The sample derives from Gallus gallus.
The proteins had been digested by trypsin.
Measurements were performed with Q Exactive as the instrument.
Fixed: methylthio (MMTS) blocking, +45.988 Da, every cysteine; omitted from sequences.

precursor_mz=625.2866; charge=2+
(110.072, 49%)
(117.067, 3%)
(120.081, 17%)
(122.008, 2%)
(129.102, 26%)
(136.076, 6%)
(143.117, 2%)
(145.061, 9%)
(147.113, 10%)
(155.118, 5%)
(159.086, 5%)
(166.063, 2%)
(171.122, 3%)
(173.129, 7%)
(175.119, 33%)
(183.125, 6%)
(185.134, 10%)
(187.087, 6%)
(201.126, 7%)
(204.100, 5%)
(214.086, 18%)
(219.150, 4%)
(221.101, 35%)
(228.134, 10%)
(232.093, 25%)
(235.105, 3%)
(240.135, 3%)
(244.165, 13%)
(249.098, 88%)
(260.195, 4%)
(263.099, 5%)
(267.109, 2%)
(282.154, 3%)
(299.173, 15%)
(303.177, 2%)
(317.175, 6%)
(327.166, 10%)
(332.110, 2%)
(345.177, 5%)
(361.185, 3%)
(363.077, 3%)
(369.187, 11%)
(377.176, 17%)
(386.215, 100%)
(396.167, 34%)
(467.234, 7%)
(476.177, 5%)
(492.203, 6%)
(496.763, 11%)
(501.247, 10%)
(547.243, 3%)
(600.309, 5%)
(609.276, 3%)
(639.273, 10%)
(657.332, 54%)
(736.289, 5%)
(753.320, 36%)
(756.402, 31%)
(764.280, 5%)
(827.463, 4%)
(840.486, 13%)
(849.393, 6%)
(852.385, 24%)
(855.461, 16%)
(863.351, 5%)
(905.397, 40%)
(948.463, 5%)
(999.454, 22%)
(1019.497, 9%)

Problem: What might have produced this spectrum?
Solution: SGSLCVGVDPNR
Assignment confidence: very strong, 99%
Not ruled out: nothing close

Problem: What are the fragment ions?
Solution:
| m/z | ion |
|---|---|
| 175.119 | y1 |
| 386.215 | y3 |
| 501.247 | y4 |
| 600.309 | y5 |
| 657.332 | y6 |
| 756.402 | y7 |
| 905.397 | y8 |
| 145.061 | b2 |
| 232.093 | b3 |
| 345.177 | b4 |
| 369.187 | y3-NH3 |
| 327.166 | b4-H2O |
| 117.067 | a2 |
| 204.100 | a3 |